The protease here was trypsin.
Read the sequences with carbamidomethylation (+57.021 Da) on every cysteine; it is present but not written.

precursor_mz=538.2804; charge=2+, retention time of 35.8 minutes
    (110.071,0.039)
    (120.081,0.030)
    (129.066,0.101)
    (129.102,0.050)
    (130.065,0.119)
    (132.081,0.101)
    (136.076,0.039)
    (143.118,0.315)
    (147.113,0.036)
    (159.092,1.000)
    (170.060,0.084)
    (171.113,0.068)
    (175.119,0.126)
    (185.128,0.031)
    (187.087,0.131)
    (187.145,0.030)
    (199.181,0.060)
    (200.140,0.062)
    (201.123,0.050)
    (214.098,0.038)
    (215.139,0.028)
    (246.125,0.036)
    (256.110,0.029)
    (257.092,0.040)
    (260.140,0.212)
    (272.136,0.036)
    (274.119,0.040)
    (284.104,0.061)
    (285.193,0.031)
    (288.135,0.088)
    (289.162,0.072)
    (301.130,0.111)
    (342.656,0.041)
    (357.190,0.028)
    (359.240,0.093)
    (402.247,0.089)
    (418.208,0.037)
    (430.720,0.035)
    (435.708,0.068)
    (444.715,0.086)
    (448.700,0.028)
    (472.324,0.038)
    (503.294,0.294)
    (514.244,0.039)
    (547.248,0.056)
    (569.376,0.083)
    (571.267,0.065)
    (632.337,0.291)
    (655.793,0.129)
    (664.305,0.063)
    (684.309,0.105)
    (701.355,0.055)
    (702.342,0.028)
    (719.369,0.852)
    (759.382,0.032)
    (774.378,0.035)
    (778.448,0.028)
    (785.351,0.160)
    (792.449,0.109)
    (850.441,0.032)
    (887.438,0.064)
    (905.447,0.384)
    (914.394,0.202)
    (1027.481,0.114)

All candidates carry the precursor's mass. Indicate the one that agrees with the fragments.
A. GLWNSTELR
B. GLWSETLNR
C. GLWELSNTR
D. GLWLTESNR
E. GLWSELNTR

B. Matching b and y ions: 5 for A, 9 for B, 5 for C, 6 for D and 7 for E.

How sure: confident, 99%
Peak annotations: [(175.119, "y1 +R"), (289.162, "y2 +N"), (402.247, "y3 +L"), (503.294, "y4 +T"), (632.337, "y5 +E"), (719.369, "y6 +S"), (905.447, "y7 +W"), (171.113, "b2 +GL"), (357.190, "b3 +W"), (272.136, "y2-17"), (701.355, "y6-18"), (702.342, "y6-17"), (887.438, "y7-18"), (444.715, "y7-17^2+"), (143.118, "a2"), (187.145, "int. TL-28"), (215.139, "int. TL"), (246.125, "int. WS-28"), (256.110, "int. WS-18"), (274.119, "int. WS"), (159.092, "immonium W")]
Likely interfering peptide: TWWNIETHENER [z=3] - b2 288.135, y3 418.208, y4 547.248, y5 684.309, y6 785.351, y7 914.394, y8 1027.481